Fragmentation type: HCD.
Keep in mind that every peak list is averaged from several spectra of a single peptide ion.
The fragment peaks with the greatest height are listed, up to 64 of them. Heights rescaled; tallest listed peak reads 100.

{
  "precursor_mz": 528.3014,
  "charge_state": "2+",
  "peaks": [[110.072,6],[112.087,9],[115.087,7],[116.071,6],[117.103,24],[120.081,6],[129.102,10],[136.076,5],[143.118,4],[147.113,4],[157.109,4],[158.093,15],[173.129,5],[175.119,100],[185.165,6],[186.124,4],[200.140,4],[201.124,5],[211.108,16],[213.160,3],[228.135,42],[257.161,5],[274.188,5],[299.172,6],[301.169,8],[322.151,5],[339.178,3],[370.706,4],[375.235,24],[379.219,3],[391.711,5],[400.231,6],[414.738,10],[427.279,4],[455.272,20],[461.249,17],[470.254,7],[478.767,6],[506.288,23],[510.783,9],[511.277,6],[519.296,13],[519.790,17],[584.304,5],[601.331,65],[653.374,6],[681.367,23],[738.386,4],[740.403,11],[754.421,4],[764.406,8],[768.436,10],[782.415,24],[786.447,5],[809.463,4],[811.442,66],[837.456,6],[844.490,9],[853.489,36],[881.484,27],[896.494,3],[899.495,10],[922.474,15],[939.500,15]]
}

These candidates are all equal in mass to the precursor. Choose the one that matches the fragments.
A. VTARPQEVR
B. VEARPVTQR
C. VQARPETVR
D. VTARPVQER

C, i.e. VQARPETVR. Ion matches (b and y): 8 for A, 3 for B, 15 for C and 4 for D.

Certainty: 99%
Fragment ions:
175.119 y1 +R
274.188 y2 +V
375.235 y3 +T
601.331 y5 +PE
301.169 y5++
379.219 y6++ +R
414.738 y7++ +A
478.767 y8++ +Q
228.135 b2 +VQ
299.172 b3 +A
455.272 b4 +R
681.367 b6 +PE
782.415 b7 +T
391.711 b7++
881.484 b8 +V
157.109 y1-H2O
158.093 y1-NH3
257.161 y2-NH3
584.304 y5-NH3
740.403 y6-NH3
370.706 y6-NH3++
811.442 y7-NH3
939.500 y8-NH3
470.254 y8-NH3++
211.108 b2-NH3
764.406 b7-H2O
200.140 a2
427.279 a4
653.374 a6
754.421 a7
853.489 a8
519.296 prec-H2O++
519.790 prec-NH3++
173.129 internal TV-CO
201.124 internal TV
112.087 imm(R-NH3)